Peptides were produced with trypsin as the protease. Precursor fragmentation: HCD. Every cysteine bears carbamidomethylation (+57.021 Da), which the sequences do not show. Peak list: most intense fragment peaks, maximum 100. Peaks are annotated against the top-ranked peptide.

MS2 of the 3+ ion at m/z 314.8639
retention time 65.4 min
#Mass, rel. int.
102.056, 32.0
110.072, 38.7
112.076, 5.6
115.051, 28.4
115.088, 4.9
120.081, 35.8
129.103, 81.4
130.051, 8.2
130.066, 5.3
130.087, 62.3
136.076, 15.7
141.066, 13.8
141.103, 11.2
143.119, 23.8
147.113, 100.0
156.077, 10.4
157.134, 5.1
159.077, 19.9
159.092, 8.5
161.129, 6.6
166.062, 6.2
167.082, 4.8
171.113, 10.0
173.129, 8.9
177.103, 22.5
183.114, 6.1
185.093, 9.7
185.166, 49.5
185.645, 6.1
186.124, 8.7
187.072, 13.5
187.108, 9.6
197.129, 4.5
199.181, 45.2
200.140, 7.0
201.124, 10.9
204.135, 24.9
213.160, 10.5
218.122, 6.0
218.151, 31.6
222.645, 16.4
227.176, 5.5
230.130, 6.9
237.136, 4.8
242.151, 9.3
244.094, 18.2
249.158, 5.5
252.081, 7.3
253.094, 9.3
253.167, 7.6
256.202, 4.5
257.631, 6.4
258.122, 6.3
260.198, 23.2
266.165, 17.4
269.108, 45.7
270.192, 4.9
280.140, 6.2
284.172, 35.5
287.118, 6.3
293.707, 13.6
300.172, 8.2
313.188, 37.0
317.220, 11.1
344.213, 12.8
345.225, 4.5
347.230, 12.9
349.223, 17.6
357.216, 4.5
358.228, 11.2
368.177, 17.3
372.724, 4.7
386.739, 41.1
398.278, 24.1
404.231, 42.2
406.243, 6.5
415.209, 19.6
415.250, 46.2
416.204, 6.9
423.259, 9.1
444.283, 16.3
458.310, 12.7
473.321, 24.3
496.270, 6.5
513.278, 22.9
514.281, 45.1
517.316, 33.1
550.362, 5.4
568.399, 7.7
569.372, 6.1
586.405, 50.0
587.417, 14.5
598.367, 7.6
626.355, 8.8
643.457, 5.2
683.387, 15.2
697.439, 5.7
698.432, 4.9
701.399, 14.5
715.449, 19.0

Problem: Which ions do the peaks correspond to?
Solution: 147.113 y1; 204.135 y2; 317.220 y3; 473.321 y4; 586.405 y5; 293.707 y5^2+; 715.449 y6; 358.228 y6^2+; 386.739 y7^2+; 415.250 y8^2+; 171.113 b2; 129.103 y1-H2O; 130.087 y1-NH3; 186.124 y2-H2O; 187.108 y2-NH3; 697.439 y6-H2O; 349.223 y6-H2O^2+; 406.243 y8-H2O^2+; 143.119 a2; 200.140 a3; 244.094 int(GGE); 102.056 Imm-E

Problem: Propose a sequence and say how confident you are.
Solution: IGGELRIGK
Match probability: 99%